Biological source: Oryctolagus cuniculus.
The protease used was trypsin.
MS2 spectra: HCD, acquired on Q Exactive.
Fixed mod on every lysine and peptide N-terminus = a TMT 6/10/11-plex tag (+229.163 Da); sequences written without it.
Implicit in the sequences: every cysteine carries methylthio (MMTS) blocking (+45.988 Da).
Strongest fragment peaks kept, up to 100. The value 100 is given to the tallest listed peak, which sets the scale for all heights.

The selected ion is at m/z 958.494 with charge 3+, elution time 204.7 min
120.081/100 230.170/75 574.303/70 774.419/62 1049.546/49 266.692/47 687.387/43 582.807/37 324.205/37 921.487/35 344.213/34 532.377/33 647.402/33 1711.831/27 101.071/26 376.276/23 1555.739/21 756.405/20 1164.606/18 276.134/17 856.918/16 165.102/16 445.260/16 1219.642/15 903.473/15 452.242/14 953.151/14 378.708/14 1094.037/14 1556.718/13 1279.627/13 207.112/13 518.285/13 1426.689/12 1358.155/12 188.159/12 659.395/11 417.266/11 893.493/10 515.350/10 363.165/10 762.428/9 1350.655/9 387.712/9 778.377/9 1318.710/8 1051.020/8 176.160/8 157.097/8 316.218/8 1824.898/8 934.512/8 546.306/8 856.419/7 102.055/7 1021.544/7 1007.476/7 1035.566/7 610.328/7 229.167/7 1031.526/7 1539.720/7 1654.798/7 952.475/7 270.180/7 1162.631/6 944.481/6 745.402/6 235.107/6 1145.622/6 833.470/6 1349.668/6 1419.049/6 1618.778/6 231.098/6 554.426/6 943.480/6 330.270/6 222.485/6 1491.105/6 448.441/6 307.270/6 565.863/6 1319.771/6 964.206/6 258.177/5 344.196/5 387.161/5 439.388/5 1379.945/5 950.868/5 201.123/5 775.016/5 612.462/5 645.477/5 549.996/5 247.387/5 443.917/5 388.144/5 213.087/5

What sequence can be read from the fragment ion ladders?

Neutral precursor mass: 2872.460 Da, from m/z 958.494 at charge 3+.

y series, reading in from the C-terminus, initial value water plus a proton (19.018):
y1 376.276: +357.258 = K(+229.16)
y2 532.377: +156.101 = R
y3 647.402: +115.025 = D
y4 762.428: +115.026 = D
y5 833.470: +71.042 = A
y6 934.512: +101.042 = T
y7 1035.566: +101.054 = T
y8 1164.606: +129.040 = E
y9 1279.627: +115.021 = D
y10 1426.689: +147.062 = F
y11 1555.739: +129.050 = E
y12 1654.798: +99.059 = V
y13 1711.831: +57.033 = G
Difference between MH+ and the last y ion: 1161.64 = residues left unassigned

b series, read from the N-terminus, starting from a proton (1.007):
b1 344.213: +343.206 = N with the terminal +229.16
b2 445.260: +101.047 = T
b3 574.303: +129.043 = E
b4 687.387: +113.084 = L/I
b5 774.419: +87.032 = S
b6 921.487: +147.068 = F
b7 1049.546: +128.059 = Q
b8 1162.631: +113.085 = L/I
b9 1219.642: +57.011 = G
b10 1318.710: +99.068 = V

This spectrum was matched to NTEISFQIGVEFDETTADDRK, which has a computed mass of 2872.450 Da. The steps do not tell L from I, so the letters chosen there are not shown by the ladders.

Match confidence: secure
Peak identities:
120.081 → imm F
230.170 → cleaved tag
574.303 → b(3)
774.419 → b(5)
1049.546 → b(7)
266.692 → y(2)^2
687.387 → b(4)
582.807 → y(8)^2
324.205 → y(3)^2
921.487 → b(6)
344.213 → b(1)
532.377 → y(2)
647.402 → y(3)
1711.831 → y(13)
101.071 → imm Q
376.276 → y(1)
1555.739 → y(11)
756.405 → b(5)-H2O
1164.606 → y(8)
276.134 → internal FQ
445.260 → b(2)
1219.642 → b(9)
903.473 → b(6)-H2O
1094.037 → y(17)^2
1279.627 → y(9)
207.112 → internal SF-CO
518.285 → y(7)^2
1426.689 → y(10)
659.395 → a(4)
417.266 → a(2)
893.493 → a(6)
515.350 → y(2)-NH3
363.165 → internal SFQ
762.428 → y(4)
778.377 → y(11)^2
1318.710 → b(10)
157.097 → internal GV
316.218 → a(1)
934.512 → y(6)
546.306 → a(3)
856.419 → y(13)^2
102.055 → imm E
1021.544 → a(7)
1035.566 → y(7)
1031.526 → b(7)-H2O
1654.798 → y(12)
270.180 → internal IGV
1162.631 → b(8)
745.402 → y(4)-NH3
235.107 → internal SF
833.470 → y(5)
231.098 → internal TE
258.177 → y(2)-NH3^2
387.161 → internal DDR
201.123 → internal IS
213.087 → internal TE-H2O